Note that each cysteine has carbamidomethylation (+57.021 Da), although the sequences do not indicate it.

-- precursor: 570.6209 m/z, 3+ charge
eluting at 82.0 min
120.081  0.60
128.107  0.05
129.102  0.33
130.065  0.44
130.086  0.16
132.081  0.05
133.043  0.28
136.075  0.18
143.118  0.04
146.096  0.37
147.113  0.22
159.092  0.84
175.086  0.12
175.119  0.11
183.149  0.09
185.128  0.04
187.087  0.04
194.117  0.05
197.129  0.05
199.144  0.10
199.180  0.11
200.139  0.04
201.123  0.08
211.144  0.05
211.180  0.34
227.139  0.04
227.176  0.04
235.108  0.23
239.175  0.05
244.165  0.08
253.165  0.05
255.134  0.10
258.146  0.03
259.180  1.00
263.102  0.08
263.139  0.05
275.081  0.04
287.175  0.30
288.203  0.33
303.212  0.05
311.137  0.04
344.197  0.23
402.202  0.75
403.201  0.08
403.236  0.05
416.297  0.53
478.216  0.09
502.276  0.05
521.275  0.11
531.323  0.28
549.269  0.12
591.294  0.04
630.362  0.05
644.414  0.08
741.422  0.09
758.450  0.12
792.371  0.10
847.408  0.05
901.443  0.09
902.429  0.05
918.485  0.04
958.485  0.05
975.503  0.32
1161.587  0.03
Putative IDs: {"[Delta:H(2)C(2)]-FLDFWGCNIDLRK": 0.90}
Modifications: an acetaldehyde adduct on the N-terminus
Monoisotopic mass: 1708.8395 Da
Cleavages seen: 11 of 12
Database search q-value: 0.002
Stretches of unproven order: F1-L2
Marked peaks:
mz,ion
259.180,a2
159.092,Imm-W
402.202,b3
120.081,Imm-F
416.297,y3
146.096,a1
129.102,y1-H2O
975.503,y8
287.175,b2
531.323,y4
133.043,Imm-C(cam)
235.108,internal DF-CO
147.113,y1
130.086,y1-NH3
549.269,b4
758.450,y6
521.275,a4
792.371,b6
741.422,y6-NH3
263.102,internal DF
644.414,y5
303.212,y2
958.485,y8-NH3
918.485,y7
275.081,internal CN
200.139,y3-NH3++
1161.587,y9

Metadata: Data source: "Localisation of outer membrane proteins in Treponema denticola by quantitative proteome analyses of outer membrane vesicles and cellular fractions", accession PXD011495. The sample was sourced from Treponema denticola ATCC 35405. Sample details: strain: ATCC 35405. Digested with trypsin. Which instrument? Q Exactive.